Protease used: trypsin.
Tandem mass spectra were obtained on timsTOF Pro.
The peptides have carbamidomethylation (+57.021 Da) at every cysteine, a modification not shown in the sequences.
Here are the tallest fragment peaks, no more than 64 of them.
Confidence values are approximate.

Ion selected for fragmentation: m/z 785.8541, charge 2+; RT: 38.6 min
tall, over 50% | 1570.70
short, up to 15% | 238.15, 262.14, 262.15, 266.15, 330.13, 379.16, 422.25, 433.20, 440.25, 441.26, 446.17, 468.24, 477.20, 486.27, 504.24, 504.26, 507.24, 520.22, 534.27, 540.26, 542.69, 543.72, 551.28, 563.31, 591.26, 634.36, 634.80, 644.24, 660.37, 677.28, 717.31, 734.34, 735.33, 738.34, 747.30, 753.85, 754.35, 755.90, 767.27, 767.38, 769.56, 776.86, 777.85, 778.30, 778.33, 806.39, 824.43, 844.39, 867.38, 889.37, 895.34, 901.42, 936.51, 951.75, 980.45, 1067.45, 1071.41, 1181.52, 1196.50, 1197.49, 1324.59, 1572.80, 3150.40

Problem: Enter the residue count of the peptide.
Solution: Residues: 13.

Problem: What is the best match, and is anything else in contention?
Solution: M(ox)VKEAEEFAEEDK (secure, 99%)

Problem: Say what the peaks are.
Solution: precursor (1570.70) | y11 (1324.59) | y9 (1067.45) | y6 (738.34) | y4 (520.22) | precursor-CH4SO^2+ (753.85) | precursor-H2O^2+ (776.86) | y7 (867.38) | b8 (980.45) | y2 (262.14) | b4 (504.24) | y10 (1196.50) | y5 (591.26) | b4-CH4SO (440.25)

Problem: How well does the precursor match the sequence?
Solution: The computed m/z is 785.8507; the error is therefore +4.3 ppm.